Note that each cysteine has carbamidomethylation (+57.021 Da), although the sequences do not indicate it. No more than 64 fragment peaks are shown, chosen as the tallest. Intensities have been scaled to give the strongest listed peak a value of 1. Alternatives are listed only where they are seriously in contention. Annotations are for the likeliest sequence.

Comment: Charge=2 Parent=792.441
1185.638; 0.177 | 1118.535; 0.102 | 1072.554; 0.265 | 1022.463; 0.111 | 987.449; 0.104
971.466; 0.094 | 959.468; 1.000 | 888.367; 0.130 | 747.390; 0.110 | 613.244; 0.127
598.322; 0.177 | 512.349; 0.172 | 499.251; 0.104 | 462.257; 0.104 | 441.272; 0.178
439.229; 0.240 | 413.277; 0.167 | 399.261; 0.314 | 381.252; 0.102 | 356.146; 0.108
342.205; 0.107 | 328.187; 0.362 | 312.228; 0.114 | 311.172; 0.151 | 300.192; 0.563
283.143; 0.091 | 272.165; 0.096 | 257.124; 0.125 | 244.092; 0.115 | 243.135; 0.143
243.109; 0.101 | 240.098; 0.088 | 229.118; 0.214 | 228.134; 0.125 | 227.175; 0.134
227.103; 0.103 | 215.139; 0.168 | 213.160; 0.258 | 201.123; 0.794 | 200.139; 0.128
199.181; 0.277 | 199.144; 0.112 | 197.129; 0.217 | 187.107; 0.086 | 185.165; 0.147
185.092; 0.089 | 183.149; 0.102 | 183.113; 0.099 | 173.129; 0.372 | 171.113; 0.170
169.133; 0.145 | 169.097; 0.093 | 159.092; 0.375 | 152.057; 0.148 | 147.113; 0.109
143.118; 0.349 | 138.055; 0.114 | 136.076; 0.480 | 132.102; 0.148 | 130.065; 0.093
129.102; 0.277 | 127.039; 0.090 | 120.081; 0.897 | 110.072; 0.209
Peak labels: 147.113 y1, 462.257 y4, 747.390 y7, 959.468 y9, 1072.554 y10, 1185.638 y11, 201.123 b2, 300.192 b3, 399.261 b4, 512.349 b5, 129.102 y1-H2O, 183.113 b2-H2O, 381.252 b4-H2O, 173.129 a2, 312.228 internal LVV, 328.187 internal VDL, 613.244 internal PDEGVD
Candidate sequences:
1. SLVVLLPDEGVDLSK - probable, 90%
Mods: none
Molecular formula: C71H122N16O24
Calculated mass: 1582.8818 Da
Explained intensity: 39%
Cleavages seen: 8 of 14
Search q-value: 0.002
Source protein: Leukocyte elastase inhibitor (Serpinb9, O08797)
Position in protein: 227-241
Protein's organism: Mus musculus
Cleavage: one end was not made by the enzyme
Order taken from the database: S1-L2, P7-D8, E9-V11, D12-S14

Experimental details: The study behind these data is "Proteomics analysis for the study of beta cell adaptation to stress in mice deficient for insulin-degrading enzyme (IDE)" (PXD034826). The material is from Mus musculus. The sample: strain: NOD; material: pancreatic islets. enzyme=trypsin. Instrument for these spectra: timsTOF. Note that fragments of known charge are reported as if singly charged.